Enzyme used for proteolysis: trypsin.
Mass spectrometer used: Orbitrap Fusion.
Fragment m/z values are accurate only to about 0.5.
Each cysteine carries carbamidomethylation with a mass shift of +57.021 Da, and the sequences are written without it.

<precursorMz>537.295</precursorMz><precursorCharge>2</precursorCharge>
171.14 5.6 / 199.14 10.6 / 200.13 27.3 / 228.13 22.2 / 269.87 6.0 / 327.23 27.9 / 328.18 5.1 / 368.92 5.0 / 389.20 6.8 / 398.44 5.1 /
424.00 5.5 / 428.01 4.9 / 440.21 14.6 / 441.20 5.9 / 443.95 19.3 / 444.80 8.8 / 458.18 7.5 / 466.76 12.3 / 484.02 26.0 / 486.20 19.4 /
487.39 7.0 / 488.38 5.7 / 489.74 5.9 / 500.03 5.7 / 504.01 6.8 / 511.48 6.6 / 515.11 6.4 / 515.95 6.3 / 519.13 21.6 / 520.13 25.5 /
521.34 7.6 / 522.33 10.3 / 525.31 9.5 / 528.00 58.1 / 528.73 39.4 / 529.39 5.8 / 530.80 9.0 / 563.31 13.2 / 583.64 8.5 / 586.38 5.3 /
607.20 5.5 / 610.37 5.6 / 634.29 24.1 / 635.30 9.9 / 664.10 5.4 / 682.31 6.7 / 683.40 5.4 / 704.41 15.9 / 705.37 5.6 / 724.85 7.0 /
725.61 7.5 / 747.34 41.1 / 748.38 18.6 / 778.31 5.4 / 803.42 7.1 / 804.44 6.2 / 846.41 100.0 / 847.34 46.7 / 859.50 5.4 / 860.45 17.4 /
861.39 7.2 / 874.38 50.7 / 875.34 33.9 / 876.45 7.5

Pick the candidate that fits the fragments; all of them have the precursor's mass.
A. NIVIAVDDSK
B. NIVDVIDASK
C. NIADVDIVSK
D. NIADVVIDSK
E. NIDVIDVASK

It's A: NIVIAVDDSK. Looking at matched b and y ions, we get 11 for A, 5 for B, 3 for C, 4 for D and 4 for E.

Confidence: confident
Peak assignments: a2 200.13, b2 228.13, b3 327.23, b4 440.21, b4 M+1 441.20, precursor-H2O++ 528.00, y5 563.31, b6 610.37, y6 634.29, y6 M+1 635.30, y7 747.34, y7 M+1 748.38, y8 846.41, y8 M+1 847.34